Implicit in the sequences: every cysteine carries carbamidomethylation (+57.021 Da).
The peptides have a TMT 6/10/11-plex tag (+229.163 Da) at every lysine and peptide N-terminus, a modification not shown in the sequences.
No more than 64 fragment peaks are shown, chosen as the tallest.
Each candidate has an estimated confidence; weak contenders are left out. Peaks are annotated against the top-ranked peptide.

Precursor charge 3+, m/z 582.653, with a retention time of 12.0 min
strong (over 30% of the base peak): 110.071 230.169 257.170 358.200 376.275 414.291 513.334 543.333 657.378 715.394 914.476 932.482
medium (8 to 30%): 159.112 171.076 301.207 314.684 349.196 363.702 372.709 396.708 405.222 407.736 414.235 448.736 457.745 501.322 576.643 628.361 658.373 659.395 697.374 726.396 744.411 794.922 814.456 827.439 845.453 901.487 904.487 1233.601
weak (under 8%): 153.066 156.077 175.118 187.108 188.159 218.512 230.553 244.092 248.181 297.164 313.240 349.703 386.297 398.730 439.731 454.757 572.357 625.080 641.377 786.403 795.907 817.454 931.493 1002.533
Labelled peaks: [(513.334, "y2"), (376.275, "y1"), (110.071, "imm(H)"), (715.394, "y4"), (257.170, "y2²⁺"), (230.169, "cleaved tag"), (657.378, "b4"), (543.333, "b3"), (414.291, "b2"), (932.482, "b7"), (358.200, "y4²⁺"), (914.476, "b7-H2O"), (744.411, "b5"), (301.207, "b1"), (628.361, "y3"), (845.453, "b6"), (814.456, "y5"), (1233.601, "b10"), (726.396, "b5-H2O"), (576.643, "parent-H2O³⁺"), (901.487, "y6"), (349.196, "y4-H2O²⁺"), (314.684, "y3²⁺"), (827.439, "b6-H2O"), (407.736, "y5²⁺"), (697.374, "y4-H2O"), (904.487, "a7"), (159.112, "internal-SV-CO"), (1002.533, "y7"), (386.297, "a2"), (398.730, "y5-H2O²⁺"), (187.108, "internal-SV"), (244.092, "internal-EN")]
Peptide call: AIENSTSVSDHK
Assignment confidence: very high
Alternatives: nothing close
Formula: C68[13C]8H126N18[15N]2O26
Calculated monoisotopic mass: 1744.9361 Da
Bonds covered: 11 of 11
From protein: Fanconi anemia group D2 protein (FANCD2, Q68Y81)
Observed mass: 1744.937 Da
Stretches of unproven order: none

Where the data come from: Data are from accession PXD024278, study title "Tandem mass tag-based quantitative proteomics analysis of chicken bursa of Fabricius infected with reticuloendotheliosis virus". This sample is of Gallus gallus origin. Conditions of this sample: strain: specific-pathogen-free chicken; material: bursa of Fabricius; fraction: 5. Digestion enzyme: trypsin. Instrument: Q Exactive Plus, HCD.